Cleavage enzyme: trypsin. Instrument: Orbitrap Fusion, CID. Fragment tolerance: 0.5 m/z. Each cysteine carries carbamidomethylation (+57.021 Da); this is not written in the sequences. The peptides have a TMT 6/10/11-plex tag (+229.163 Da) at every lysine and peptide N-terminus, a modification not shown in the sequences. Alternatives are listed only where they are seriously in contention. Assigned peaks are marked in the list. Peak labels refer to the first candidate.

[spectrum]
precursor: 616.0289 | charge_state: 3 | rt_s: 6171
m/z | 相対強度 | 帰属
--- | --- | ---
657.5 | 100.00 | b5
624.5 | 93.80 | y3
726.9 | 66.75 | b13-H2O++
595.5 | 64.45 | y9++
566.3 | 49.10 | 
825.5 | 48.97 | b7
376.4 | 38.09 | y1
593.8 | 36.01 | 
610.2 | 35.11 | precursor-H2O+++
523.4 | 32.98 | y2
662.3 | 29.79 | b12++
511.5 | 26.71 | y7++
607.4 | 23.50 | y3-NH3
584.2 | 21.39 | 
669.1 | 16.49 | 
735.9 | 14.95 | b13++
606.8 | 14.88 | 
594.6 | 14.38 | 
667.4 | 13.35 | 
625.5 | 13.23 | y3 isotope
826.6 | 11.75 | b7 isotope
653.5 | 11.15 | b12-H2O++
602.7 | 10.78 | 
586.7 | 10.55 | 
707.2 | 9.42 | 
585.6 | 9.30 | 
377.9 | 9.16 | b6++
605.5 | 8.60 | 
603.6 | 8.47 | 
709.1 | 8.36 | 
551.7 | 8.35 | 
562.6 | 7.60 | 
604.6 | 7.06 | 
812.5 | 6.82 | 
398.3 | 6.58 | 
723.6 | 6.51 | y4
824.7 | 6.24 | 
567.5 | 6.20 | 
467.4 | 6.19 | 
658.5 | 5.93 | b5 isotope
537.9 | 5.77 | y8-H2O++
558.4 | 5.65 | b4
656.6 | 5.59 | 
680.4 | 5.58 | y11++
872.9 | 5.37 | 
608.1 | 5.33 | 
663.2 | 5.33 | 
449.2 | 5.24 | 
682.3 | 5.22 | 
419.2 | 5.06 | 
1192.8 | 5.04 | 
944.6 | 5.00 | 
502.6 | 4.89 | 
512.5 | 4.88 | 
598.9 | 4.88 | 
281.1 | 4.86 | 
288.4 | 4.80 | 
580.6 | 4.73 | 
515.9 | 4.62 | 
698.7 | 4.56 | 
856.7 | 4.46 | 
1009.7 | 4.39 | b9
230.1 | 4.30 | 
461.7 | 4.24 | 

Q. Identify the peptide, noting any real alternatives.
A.
  LGSAVPAPSNVTFK 99%